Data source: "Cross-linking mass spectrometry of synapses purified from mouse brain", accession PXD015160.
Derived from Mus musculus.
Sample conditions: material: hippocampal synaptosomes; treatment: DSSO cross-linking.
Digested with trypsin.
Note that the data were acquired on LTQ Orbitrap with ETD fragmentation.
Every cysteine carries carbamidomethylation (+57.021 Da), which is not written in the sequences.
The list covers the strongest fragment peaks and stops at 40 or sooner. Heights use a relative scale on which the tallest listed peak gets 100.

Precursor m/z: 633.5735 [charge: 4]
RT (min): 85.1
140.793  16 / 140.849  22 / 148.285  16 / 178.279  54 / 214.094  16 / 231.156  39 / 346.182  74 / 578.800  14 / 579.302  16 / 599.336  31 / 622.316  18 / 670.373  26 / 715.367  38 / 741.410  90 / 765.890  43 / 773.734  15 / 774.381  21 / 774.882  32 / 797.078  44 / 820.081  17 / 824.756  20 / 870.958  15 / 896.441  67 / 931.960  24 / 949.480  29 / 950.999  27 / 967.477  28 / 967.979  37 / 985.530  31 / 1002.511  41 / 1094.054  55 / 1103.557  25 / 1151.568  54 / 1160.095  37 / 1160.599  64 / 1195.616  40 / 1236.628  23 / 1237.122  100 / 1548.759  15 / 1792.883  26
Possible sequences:
1) GRDRPAAFPNGSSVTLPHQVVDNP [99%]
Mods: none
Error: -1.1 ppm
Share of listed intensity explained: 72%
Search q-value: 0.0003
Source protein: Adenylate cyclase type 3 (Adcy3, Q8VHH7)
Location: 1122-1145
Stretches of unproven order: R4-P5, F8-P9, N10-G11, S13-V14, L16-P17, H18-D22, N23-P24
Identified fragments:
  214.09 z2
  1002.51 z9
  1103.56 z10
  774.38 z15^2
  896.44 z17^2
  931.96 z18^2
  967.48 z19^2
  1094.05 z21^2
  1151.57 z22^2
  820.08 z23^3
  231.16 c2
  346.18 c3
  599.34 c5
  670.37 c6
  741.41 c7
  985.53 c9
  578.80 c11^2
  622.32 c12^2
  715.37 c14^2
  765.89 c15^2
  870.96 c17^2
  1160.10 c22^2
  773.73 c22^3
  1548.76 z15+H
  1792.88 z17+H
  579.30 c11^2 13C
  774.88 z15^2 13C
  967.98 z19^2 13C
  1160.60 c22^2 13C